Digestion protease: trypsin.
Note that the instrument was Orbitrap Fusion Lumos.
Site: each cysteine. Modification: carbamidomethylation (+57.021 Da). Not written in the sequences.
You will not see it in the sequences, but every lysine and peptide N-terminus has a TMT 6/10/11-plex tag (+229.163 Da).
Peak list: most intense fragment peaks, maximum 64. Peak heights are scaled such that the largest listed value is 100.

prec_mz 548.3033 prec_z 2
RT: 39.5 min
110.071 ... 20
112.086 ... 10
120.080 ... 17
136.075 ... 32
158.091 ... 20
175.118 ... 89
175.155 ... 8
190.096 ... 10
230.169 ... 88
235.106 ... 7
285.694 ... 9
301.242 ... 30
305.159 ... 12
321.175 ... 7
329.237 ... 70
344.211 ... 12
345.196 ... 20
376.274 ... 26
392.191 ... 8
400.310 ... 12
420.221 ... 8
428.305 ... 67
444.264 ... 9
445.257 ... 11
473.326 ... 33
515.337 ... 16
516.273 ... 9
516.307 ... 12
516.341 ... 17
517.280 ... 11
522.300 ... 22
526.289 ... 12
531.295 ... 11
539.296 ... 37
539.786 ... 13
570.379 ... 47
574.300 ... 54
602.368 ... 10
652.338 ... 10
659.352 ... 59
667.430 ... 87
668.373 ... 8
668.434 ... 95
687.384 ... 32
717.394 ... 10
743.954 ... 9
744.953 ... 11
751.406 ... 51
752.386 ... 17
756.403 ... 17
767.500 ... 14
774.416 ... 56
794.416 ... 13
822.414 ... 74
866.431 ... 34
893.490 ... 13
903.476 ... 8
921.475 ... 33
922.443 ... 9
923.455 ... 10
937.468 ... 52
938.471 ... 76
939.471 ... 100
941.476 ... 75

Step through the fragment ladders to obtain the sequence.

With a charge of 2+, the precursor at m/z 548.3033 amounts to 1094.592 Da as a neutral molecule.

y-ion ladder, read starting at the C-terminus, from H2O plus a proton (19.018):
y1 175.118: +156.100 = R
y? 522.300: +347.182 = an unresolved gap
y? 752.386: +230.086 = a gap that may be E + T (this step gives no order)
Delta mass, final y ion to intact peptide (MH+): 343.21 = N with the terminal +229.16

b series, N-terminal residue first, counted from a proton (1.007):
b1 344.211: +343.204 = N with the terminal +229.16
b2 445.257: +101.046 = T
b3 574.300: +129.043 = E
b4 687.384: +113.084 = L/I
b5 774.416: +87.032 = S
b6 921.475: +147.059 = F
Subtract the last b ion from the whole peptide (MH+, less water): 156.11 = R

The peptide in the match is NTEISFR, at 1094.592 Da by calculation. The mass differences alone cannot distinguish L from I.

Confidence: very high, 98%
Interpreted peaks:
ion	m/z
y1	175.118
intact tag	230.169
b5	774.416
b3	574.300
prec-H2O 2+	539.296
b6	921.475
b4	687.384
y4	522.300
y1-NH3	158.091
immonium F	120.080
b5-H2O	756.403
y6	752.386
a6	893.490
prec-NH3 2+	539.786
b1	344.211
y2-NH3	305.159
b2	445.257
immonium R-NH3	112.086
b6-H2O	903.476
y3-NH3	392.191